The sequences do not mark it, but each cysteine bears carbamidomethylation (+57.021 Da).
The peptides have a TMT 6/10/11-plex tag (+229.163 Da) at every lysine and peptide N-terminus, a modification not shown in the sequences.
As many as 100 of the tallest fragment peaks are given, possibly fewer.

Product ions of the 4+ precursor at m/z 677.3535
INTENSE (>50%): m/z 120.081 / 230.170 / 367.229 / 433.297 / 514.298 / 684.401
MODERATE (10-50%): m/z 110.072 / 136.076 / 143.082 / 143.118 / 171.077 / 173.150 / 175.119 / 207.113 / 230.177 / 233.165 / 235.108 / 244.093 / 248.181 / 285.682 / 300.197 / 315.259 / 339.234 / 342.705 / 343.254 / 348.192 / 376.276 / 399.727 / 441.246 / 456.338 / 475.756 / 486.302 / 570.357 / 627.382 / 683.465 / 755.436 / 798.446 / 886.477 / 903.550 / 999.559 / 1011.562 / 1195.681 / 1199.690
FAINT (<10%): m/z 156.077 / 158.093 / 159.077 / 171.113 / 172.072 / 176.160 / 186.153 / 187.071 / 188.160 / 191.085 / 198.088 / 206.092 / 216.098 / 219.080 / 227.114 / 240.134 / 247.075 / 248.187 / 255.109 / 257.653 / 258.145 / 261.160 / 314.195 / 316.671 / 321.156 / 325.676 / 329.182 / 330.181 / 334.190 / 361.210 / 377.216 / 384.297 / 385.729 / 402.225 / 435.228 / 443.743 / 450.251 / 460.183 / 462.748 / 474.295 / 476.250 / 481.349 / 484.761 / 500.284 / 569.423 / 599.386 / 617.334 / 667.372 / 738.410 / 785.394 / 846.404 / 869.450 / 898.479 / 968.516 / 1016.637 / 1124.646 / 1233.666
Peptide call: HFIGNTSMDAGLSFIMANHGK
Confidence in the match: 99%
Mods: only the fixed ones | Bonds covered: 13 of 20 | Source protein: tRNA (guanine(10)-N(2))-methyltransferase TRMT11 (TRMT11, Q7Z4G4) | Protein positions: 192-212 | Species: Homo sapiens
Peak annotations: 376.276 y1 | 433.297 y2 | 570.357 y3 | 285.682 y3++ | 755.436 y5 | 886.477 y6 | 443.743 y6++ | 999.559 y7 | 500.284 y7++ | 1233.666 y9 | 617.334 y9++ | 367.229 b1 | 514.298 b2 | 257.653 b2++ | 627.382 b3 | 314.195 b3++ | 684.401 b4 | 342.705 b4++ | 798.446 b5 | 399.727 b5++ | 450.251 b6++ | 667.372 y4-NH3 | 334.190 y4-NH3++ | 738.410 y5-NH3 | 869.450 y6-NH3 | 435.228 y6-NH3++ | 441.246 b6-H2O++ | 968.516 b7-H2O | 484.761 b7-H2O++ | 339.234 a1 | 486.302 a2 | 599.386 a3 | 143.118 int(IG-CO) | 159.077 int(DA-CO) | 171.113 int(IG) | 172.072 int(GN) | 187.071 int(DA) | 191.085 int(SM-CO) | 198.088 int(NT-H2O) | 207.113 int(SF-CO) | 216.098 int(NT) | 219.080 int(SM) | 233.165 int(FI-CO) | 235.108 int(SF) | 240.134 int(GLS-H2O) | 244.093 int(DAG) | 247.075 int(MD) | 258.145 int(GLS) | 261.160 int(FI) | 329.182 int(AGLS) | 330.181 int(LSF-H2O) | 348.192 int(LSF) | 110.072 H immonium | 120.081 F immonium | 230.170 intact tag

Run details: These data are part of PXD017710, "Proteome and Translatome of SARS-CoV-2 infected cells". This sample is of Homo sapiens origin. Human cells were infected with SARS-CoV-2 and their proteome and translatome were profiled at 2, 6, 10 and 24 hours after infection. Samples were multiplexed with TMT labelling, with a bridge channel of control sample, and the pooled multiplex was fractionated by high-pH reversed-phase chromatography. Sample details: run type: fraction series; material: cells; fraction: 8. Protease for the digest: trypsin. Peptides were fragmented with HCD and the spectra were recorded on Q Exactive HF.